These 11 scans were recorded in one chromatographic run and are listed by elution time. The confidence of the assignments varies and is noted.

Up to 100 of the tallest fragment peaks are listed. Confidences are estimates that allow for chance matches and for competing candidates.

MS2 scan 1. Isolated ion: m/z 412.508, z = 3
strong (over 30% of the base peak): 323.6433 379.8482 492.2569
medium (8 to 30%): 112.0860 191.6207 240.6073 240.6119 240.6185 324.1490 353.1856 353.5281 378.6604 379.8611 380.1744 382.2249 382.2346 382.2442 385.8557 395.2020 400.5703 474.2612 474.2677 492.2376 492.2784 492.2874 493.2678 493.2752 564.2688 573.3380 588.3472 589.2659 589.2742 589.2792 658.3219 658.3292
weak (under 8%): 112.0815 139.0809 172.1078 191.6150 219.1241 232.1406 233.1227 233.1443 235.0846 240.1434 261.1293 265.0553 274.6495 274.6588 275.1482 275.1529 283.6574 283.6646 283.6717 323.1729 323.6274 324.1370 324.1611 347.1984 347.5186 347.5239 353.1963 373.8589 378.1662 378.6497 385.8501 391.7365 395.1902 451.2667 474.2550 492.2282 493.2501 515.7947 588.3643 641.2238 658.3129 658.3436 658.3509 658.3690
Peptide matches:
* RRS(+79.97)PS(+79.97)PYGR [about even, 55%]
* none of these [about even, 45%]
Peak identities: 492.2569 y4+; 379.8482 prec-H3PO4+++; 323.6433 b5-H3PO4++; 378.6604 y6++; 191.6207 b3-H3PO4++; 240.6073 b3++; 382.2346 b3-H3PO4+; 395.2020 y3+; 658.3292 y6-H3PO4+; 112.0860 immonium R-NH3; 232.1406 y2+; 240.1434 b4-H3PO4++

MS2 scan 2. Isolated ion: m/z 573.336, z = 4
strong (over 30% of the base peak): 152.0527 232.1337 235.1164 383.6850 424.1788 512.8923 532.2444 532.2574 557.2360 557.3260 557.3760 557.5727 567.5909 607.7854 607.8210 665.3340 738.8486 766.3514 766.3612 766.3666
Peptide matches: unknown

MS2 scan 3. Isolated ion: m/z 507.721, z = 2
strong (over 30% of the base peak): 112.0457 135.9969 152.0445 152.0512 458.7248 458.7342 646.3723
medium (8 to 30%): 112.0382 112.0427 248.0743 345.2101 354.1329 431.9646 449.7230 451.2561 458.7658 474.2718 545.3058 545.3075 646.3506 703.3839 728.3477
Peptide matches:
* S(+79.97)GSGTAEGLR [about even, 60%]
* SGS(+79.97)GTAEGLR [less likely, 30%]
Same sequence; the site is what is uncertain.
From protein: Major facilitator superfamily (MFS) profile domain-containing protein (CHLRE_09g400950v5, A0A2K3DCT4)
Protein positions: 614-623
Peak identities for the leading candidate: 458.7248 prec-H3PO4++; 474.2718 y4+; 703.3839 y7+; 545.3058 y5+; 646.3506 y6+

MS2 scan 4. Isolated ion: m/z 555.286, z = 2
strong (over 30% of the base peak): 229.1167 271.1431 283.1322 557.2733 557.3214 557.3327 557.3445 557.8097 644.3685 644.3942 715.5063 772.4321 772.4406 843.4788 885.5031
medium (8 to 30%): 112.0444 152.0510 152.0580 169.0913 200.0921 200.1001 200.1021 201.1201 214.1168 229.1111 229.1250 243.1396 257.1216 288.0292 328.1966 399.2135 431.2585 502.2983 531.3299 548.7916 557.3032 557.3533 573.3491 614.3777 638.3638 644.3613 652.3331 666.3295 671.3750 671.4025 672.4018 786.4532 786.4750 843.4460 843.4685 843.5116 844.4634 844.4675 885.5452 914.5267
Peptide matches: no peptide assigned

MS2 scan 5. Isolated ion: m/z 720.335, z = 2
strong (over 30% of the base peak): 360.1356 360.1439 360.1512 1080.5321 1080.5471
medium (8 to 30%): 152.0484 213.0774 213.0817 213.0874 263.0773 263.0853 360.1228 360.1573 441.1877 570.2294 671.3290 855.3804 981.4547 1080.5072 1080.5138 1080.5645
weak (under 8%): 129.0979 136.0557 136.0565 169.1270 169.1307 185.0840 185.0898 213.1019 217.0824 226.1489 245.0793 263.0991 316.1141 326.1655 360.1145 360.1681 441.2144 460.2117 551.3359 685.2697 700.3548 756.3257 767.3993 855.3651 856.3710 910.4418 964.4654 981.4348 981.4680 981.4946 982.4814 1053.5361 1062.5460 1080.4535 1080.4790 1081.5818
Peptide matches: no confident match

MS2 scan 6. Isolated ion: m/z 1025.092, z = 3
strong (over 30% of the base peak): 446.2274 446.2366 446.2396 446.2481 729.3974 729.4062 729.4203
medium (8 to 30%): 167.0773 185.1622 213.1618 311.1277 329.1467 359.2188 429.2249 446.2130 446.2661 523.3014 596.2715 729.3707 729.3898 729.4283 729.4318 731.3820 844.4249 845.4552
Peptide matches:
* LVEQALDAM(+15.99)GDEDS(+79.97)GDEDGDADPSVPSSR [about even, 60%]
* none of these [about even, 40%]
Peak identities: 446.2366 y4+; 729.3898 y7+; 844.4249 y8+; 185.1622 a2+; 213.1618 b2+

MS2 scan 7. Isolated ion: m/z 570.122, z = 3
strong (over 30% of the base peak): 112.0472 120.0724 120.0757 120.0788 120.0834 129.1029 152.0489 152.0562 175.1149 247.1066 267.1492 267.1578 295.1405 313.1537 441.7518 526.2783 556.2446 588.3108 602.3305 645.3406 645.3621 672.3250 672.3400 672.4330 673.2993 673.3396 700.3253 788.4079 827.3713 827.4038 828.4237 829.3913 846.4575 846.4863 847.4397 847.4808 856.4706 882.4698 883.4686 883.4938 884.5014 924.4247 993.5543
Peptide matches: no peptide assigned

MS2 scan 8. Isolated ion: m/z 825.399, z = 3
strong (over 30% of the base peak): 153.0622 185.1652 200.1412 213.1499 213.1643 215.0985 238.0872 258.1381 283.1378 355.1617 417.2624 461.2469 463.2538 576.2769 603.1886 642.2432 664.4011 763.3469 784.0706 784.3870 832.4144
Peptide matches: no peptide assigned

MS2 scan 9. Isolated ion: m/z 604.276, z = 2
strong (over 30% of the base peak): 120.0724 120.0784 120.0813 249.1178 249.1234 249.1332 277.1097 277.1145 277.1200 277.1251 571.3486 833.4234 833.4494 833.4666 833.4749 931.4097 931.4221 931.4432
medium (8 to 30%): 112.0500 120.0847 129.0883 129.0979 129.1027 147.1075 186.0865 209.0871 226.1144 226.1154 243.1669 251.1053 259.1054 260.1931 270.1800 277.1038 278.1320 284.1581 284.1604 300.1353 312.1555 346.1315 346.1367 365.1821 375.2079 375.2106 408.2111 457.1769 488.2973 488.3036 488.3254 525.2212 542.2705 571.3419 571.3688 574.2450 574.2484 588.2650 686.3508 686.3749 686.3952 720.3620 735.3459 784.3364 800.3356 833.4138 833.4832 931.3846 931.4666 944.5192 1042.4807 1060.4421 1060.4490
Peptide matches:
* FEFDT(+79.97)IDKL [almost certain, 98%]
Monoisotopic mass: 1206.5210 Da
Share of listed intensity explained: 30%
Bonds covered: 5 of 8
From protein: Ribulose bisphosphate carboxylase large chain (rbcL, P00877)
Protein positions: 467-475
Stretches of unproven order: D4-T5, I6-D7, K8-L9
Peak identities: 249.1234 a2+; 120.0813 immonium F; 277.1200 b2+; 833.4494 y7-H3PO4+; 931.4221 y7+; 243.1669 y2-NH3+; 488.3036 y4+; 571.3419 y5-H3PO4+; 686.3749 y6-H3PO4+; 259.1054 b2-H2O+; 260.1931 y2+; 735.3459 b6-H3PO4+; 784.3364 y6+; 1060.4490 y8+

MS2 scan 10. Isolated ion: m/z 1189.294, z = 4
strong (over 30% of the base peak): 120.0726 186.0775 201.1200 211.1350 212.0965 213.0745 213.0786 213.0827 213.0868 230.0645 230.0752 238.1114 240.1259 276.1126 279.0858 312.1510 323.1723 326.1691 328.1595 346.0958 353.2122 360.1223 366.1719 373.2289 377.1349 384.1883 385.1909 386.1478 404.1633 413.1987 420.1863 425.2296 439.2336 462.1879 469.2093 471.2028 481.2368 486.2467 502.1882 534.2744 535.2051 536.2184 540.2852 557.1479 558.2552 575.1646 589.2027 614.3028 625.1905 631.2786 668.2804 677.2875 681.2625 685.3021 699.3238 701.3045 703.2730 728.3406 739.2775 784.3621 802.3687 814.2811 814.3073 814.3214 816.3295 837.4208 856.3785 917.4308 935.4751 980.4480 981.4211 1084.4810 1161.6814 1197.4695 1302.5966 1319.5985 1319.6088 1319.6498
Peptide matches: not identified

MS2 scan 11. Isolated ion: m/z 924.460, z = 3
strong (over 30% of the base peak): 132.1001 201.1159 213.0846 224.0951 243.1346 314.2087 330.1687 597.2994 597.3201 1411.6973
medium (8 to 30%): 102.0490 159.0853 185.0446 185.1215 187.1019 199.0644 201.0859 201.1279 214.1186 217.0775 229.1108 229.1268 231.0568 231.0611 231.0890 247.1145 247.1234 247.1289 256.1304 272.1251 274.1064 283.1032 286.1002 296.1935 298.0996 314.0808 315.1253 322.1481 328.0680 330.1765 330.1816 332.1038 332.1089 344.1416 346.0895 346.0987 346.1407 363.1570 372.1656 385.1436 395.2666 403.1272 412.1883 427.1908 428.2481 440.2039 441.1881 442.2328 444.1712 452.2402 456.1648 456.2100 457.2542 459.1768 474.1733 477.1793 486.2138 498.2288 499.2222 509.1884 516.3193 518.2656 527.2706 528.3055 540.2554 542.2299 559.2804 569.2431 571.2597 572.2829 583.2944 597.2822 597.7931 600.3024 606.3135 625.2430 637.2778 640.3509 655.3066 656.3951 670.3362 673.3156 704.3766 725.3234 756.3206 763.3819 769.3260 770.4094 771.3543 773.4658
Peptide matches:
* LLSVDQEGGGPSAAELAAADSELLDDDL [about even, 60%]
* none of these [about even, 40%]
Peak identities: 132.1001 y1+; 314.2087 b3+; 1411.6973 b15+; 247.1289 y2+; 296.1935 b3-H2O+; 344.1416 y3-H2O+; 395.2666 b4-H2O+; 459.1768 y4-H2O+; 477.1793 y4+; 528.3055 b5+

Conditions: The specimen is from Chlamydomonas reinhardtii. Phosphoproteomics of Chlamydomonas reinhardtii wild type and phototropin mutant cells to find kinases in the phototropin signaling pathway. Cells were dark acclimated and then exposed to blue light. Protein digestion was performed with trypsin. Recorded on TripleTOF 5600.